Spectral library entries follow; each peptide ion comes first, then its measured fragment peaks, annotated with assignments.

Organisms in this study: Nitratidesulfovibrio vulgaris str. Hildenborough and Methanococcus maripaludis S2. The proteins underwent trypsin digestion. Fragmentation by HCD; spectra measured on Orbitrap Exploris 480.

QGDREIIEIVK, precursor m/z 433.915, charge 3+
- 101.072 (88) (a1)
- 102.055 (226) (Imm-E)
- 120.081 (772)
- 129.102 (425) (y1-H2O)
- 129.114 (30) (Imm-R)
- 130.050 (33)
- 130.087 (300) (y1-NH3)
- 136.076 (125)
- 147.113 (564) (y1)
- 155.082 (37)
- 158.093 (25) (a2)
- 167.082 (42)
- 169.061 (24) (b2-NH3)
- 171.113 (24)
- 175.119 (62)
- 185.165 (42) (IV-CO internal)
- 186.089 (35) (b2)
- 197.129 (43)
- 207.114 (55)
- 213.160 (37) (IV internal)
- 215.140 (115) (EI-CO internal)
- 220.600 (31) (b4-NH3^2)
- 228.172 (57) (y2-H2O)
- 235.073 (60)
- 235.108 (38)
- 243.134 (278) (EI internal)
- 246.182 (402) (y2)
- 249.161 (65)
- 284.629 (59) (b5-H2O^2)
- 285.121 (68) (b5-NH3^2)
- 301.202 (29) (y5^2)
- 306.155 (29)
- 309.654 (25)
- 318.659 (112)
- 327.665 (183)
- 328.163 (37)
- 335.138 (29)
- 336.179 (44)
- 337.188 (143)
- 341.172 (37) (b6-H2O^2)
- 356.219 (138) (EII internal)
- 359.267 (214) (y3)
- 363.131 (42)
- 377.195 (34)
- 397.713 (67) (b7-H2O^2)
- 398.206 (42) (b7-NH3^2)
- 406.210 (54)
- 417.176 (92)
- 427.911 (764) (p-H2O^3)
- 428.508 (26)
- 440.191 (269) (b4-NH3)
- 448.238 (40)
- 448.733 (27)
- 462.234 (669) (b8-H2O^2)
- 470.301 (206) (y4-H2O)
- 488.310 (521) (y4)
- 500.315 (38) (y8^2)
- 504.778 (28)
- 518.776 (291) (b9-H2O^2)
- 535.268 (40)
- 541.241 (174)
- 541.340 (26)
- 552.211 (27)
- 557.827 (26) (y9^2)
- 558.331 (28) (y9^2 M+1)
- 565.263 (25)
- 569.233 (1000) (b5-NH3)
- 569.348 (28)
- 586.245 (32)
- 586.348 (214)
- 586.841 (128)
- 589.324 (40)
- 590.335 (66)
- 601.394 (413) (y5)
- 632.279 (151)
- 636.308 (34)
- 641.856 (215)
- 650.311 (26)
- 654.321 (220)
- 664.309 (56)
- 681.334 (26) (b6-H2O)
- 682.317 (683) (b6-NH3)
- 699.345 (75) (b6)
- 701.308 (27)
- 719.317 (431)
- 729.303 (37)
- 746.326 (27)
- 747.317 (187)
- 767.406 (45)
- 795.403 (180) (b7-NH3)
- 813.412 (81)
- 896.444 (36)
- 923.463 (234) (b8-H2O)
- 924.448 (384) (b8-NH3)
- 926.498 (78)
- 941.472 (97) (b8)
- 1009.531 (26)
- 1036.548 (74) (b9-H2O)
- 1037.536 (165) (b9-NH3)
- 1136.590 (51) (b10-NH3)
Reliability: 99%

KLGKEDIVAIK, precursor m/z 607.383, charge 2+
- 101.108 (67) (a1)
- 110.072 (84)
- 120.081 (126)
- 129.103 (1000) (y1-H2O)
- 130.087 (201) (y1-NH3)
- 136.077 (31)
- 147.113 (513) (y1)
- 157.135 (39) (AI-CO internal)
- 171.150 (96)
- 175.120 (52)
- 185.129 (85) (AI internal)
- 185.167 (24)
- 186.124 (44) (GK internal)
- 197.166 (70)
- 199.145 (43)
- 224.177 (41) (b2-H2O)
- 225.162 (28) (b2-NH3)
- 240.136 (41) (KE-H2O internal)
- 242.187 (112) (b2)
- 249.125 (21)
- 258.146 (120) (KE internal)
- 260.198 (214) (y2)
- 276.157 (234)
- 277.120 (108)
- 287.178 (36)
- 299.209 (42) (b3)
- 331.235 (173) (y3)
- 332.197 (144)
- 346.187 (24)
- 348.158 (47)
- 414.256 (37)
- 421.247 (25)
- 423.226 (410)
- 427.306 (76) (b4)
- 428.262 (92)
- 430.200 (25)
- 430.302 (66) (y4)
- 433.249 (77)
- 442.267 (39) (b8^2)
- 455.281 (35)
- 461.242 (158)
- 463.789 (153)
- 477.786 (131) (b9^2)
- 484.802 (25)
- 486.792 (107) (y9^2)
- 494.263 (126)
- 500.230 (81)
- 520.331 (58)
- 528.268 (24)
- 534.330 (58) (b10^2)
- 538.340 (23) (b5-H2O)
- 543.324 (144)
- 543.836 (61)
- 544.302 (46)
- 567.293 (229)
- 589.265 (30)
- 589.340 (52)
- 589.867 (22)
- 590.363 (51)
- 598.386 (77)
- 598.874 (230) (p-NH3^2)
- 614.333 (26)
- 642.347 (60)
- 646.308 (36)
- 649.333 (105)
- 656.359 (44)
- 658.416 (65) (y6)
- 671.376 (93) (b6)
- 704.303 (63)
- 705.880 (28)
- 713.385 (85)
- 727.423 (22)
- 738.062 (23)
- 742.410 (24)
- 755.441 (42)
- 769.455 (37) (y7-H2O)
- 774.414 (62)
- 775.326 (44)
- 784.464 (101) (b7)
- 787.461 (180) (y7)
- 798.466 (22)
- 826.471 (167)
- 841.495 (26)
- 855.503 (124)
- 863.959 (35)
- 883.530 (172) (b8)
- 889.395 (23)
- 915.555 (61) (y8)
- 926.582 (40)
- 936.564 (25) (b9-H2O)
- 937.538 (41) (b9-NH3)
- 939.553 (56)
- 954.566 (553) (b9)
- 959.541 (26)
- 968.594 (27)
- 972.577 (659) (y9)
- 1039.665 (37)
- 1067.654 (328) (b10)
- 1085.662 (350) (y10)
- 1095.659 (29)
Reliability: 99%

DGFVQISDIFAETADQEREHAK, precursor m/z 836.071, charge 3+
- 101.071 (45) (Imm-Q)
- 110.072 (56) (Imm-H)
- 120.081 (1000) (Imm-F)
- 129.103 (116) (y1-H2O)
- 136.076 (50)
- 159.092 (53)
- 173.129 (59)
- 175.120 (84)
- 201.125 (92) (y2-NH3)
- 214.156 (56) (QI-CO internal)
- 219.150 (52)
- 221.130 (78)
- 228.135 (154) (VQ internal)
- 229.118 (58) (DI internal)
- 232.142 (56)
- 242.151 (43) (QI internal)
- 249.125 (110)
- 272.173 (99)
- 274.119 (45)
- 275.103 (86)
- 292.131 (68) (a3)
- 316.152 (195)
- 320.125 (801) (b3)
- 355.210 (68) (y3)
- 378.167 (199)
- 391.199 (55) (a4)
- 419.194 (174) (b4)
- 444.208 (46) (QISD internal)
- 477.236 (68)
- 534.259 (46)
- 537.305 (44)
- 540.267 (47)
- 545.311 (58)
- 547.252 (83) (b5)
- 588.271 (42)
- 606.276 (77)
- 616.397 (102)
- 640.353 (44) (y5)
- 650.393 (79)
- 657.313 (42) (y11^2)
- 658.387 (41)
- 660.335 (52) (b6)
- 663.304 (41)
- 687.335 (48)
- 690.672 (40)
- 691.007 (60)
- 692.829 (108) (y12^2)
- 744.377 (56)
- 762.377 (73)
- 766.363 (172) (y13^2)
- 767.356 (46)
- 771.470 (39)
- 776.391 (51)
- 780.068 (44)
- 780.417 (67)
- 796.497 (808)
- 822.908 (170) (y14^2)
- 827.972 (173)
- 828.464 (127)
- 839.421 (62)
- 880.421 (150) (y15^2)
- 886.486 (41)
- 897.455 (134) (y7)
- 909.593 (46)
- 914.938 (50) (y16-H2O^2)
- 923.938 (756) (y16^2)
- 927.965 (43)
- 966.609 (279)
- 971.469 (49) (y17-H2O^2)
- 971.958 (93) (y17-NH3^2)
- 979.475 (44)
- 980.479 (626) (y17^2)
- 1000.540 (79)
- 1003.523 (129)
- 1012.484 (49) (y8)
- 1027.485 (45)
- 1035.521 (142)
- 1036.000 (493) (y18-NH3^2)
- 1037.474 (53)
- 1039.040 (68)
- 1044.513 (488) (y18^2)
- 1045.987 (61)
- 1057.562 (90)
- 1065.685 (116)
- 1076.528 (51)
- 1083.511 (66) (y9)
- 1094.048 (277) (y19^2)
- 1096.518 (80)
- 1117.084 (56)
- 1129.585 (115)
- 1184.567 (125) (y10)
- 1194.730 (91)
- 1195.717 (62)
- 1258.630 (184)
- 1313.623 (77) (y11)
- 1314.605 (77)
- 1384.656 (81) (y12)
- 1385.641 (67)
- 1472.729 (51)
- 1531.726 (55) (y13)
Reliability: 99%

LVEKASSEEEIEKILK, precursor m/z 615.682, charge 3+
- 101.071 (52)
- 102.055 (360) (Imm-E)
- 110.072 (62)
- 120.081 (90)
- 129.102 (957) (y1-H2O)
- 130.087 (176) (y1-NH3)
- 136.076 (166)
- 143.118 (116)
- 147.113 (411) (y1)
- 171.112 (95)
- 173.129 (56)
- 175.120 (62)
- 185.130 (54)
- 185.165 (1000) (a2)
- 197.165 (66)
- 199.181 (51)
- 201.124 (70) (VE-CO internal)
- 213.160 (397) (b2)
- 215.139 (89) (EI-CO internal)
- 229.120 (60) (VE internal)
- 240.135 (313) (EK-H2O internal)
- 242.188 (61) (y2-H2O)
- 243.135 (55) (EI internal)
- 244.166 (91)
- 258.146 (142) (EK internal)
- 260.197 (229) (y2)
- 329.189 (116)
- 342.203 (58) (b3)
- 371.231 (58) (IEK internal)
- 372.255 (94) (y6^2)
- 373.281 (125) (y3)
- 427.773 (100) (y7-H2O^2)
- 428.265 (56) (y7-NH3^2)
- 436.780 (81) (y7^2)
- 484.314 (74) (IEKI internal)
- 492.292 (115) (y8-H2O^2)
- 501.297 (89) (y8^2)
- 501.379 (166) (y4)
- 503.249 (54)
- 538.960 (149)
- 541.333 (65) (b5)
- 544.960 (58) (y14^3)
- 551.768 (73) (b10^2)
- 559.299 (73)
- 577.988 (151) (y15^3)
- 594.774 (49)
- 609.338 (85) (y10^2)
- 609.681 (96) (p-H2O^3)
- 612.407 (53) (y5-H2O)
- 628.365 (48) (b6)
- 630.420 (394) (y5)
- 632.285 (102)
- 648.342 (53)
- 652.853 (113) (y11^2)
- 679.360 (72) (y12-H2O^2)
- 687.348 (49)
- 687.844 (55)
- 688.371 (268) (y12^2)
- 702.806 (218)
- 731.401 (111)
- 743.512 (376) (y6)
- 743.891 (89)
- 744.357 (69)
- 744.535 (83)
- 752.432 (314)
- 753.413 (51)
- 761.340 (120)
- 784.427 (57) (b14-H2O^2)
- 793.421 (159) (b14^2)
- 798.932 (69)
- 807.936 (362) (y14-H2O^2)
- 808.915 (61)
- 816.941 (804) (y14^2)
- 826.437 (59) (b8-H2O)
- 830.448 (65)
- 838.425 (53)
- 844.443 (182) (b8)
- 849.964 (57) (b15^2)
- 852.400 (65)
- 857.476 (75) (y15-H2O^2)
- 866.477 (268) (y15^2)
- 871.502 (141)
- 872.549 (274) (y7)
- 874.513 (53)
- 890.363 (71)
- 931.512 (65)
- 946.476 (52)
- 973.492 (145) (b9)
- 987.600 (82)
- 988.596 (126)
- 1001.592 (167) (y8)
- 1102.522 (208) (b10)
- 1103.542 (63)
- 1116.571 (58)
- 1130.630 (56) (y9)
- 1215.607 (65) (b11)
- 1217.664 (72) (y10)
- 1304.691 (106) (y11)
- 1344.662 (58) (b12)
- 1375.732 (120) (y12)
Reliability: 99%